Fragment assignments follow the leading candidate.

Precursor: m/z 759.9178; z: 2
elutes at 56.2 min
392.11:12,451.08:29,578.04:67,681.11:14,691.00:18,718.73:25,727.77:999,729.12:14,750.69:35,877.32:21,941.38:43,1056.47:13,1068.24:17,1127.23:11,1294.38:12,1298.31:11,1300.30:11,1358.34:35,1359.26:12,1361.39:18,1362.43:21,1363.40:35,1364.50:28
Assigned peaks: y1 +K(+304.21) (451.08) | y3 +TE (681.11) | y5 +LM(+15.99) (941.38) | b3 +(+304.21)-SAD (578.04) | b7 (1068.24) | precursor-H2O++ (750.69)
Putative peptide: (+304.21)-SADLM(+15.99)TEK(+304.21)
ID confidence: 0.90
Explained intensity: 14%; Backbone bonds with an ion: 3 of 7; Order taken from the database: S1-D3, L4-M5, T6-E7

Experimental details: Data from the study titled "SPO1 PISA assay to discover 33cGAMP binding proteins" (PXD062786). The sample is from Bacillus phage SPO1. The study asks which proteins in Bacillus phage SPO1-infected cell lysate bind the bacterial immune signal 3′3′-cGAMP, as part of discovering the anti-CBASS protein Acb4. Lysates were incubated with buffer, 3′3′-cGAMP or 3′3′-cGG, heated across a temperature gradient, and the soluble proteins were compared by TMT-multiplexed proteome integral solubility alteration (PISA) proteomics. Sample details: material: phage-infected cell lysate; extract: soluble protein after heat treatment (PISA); multiplexed conditions: buffer control, 3′3′-cGAMP 200 µM, 3′3′-cGG 200 µM; heat gradient 48–58 °C. The digestion used trypsin. The peptide ions were fragmented by CID; the mass spectrometer was Orbitrap Eclipse. MS2 resolution: low (0.5 m/z tolerance).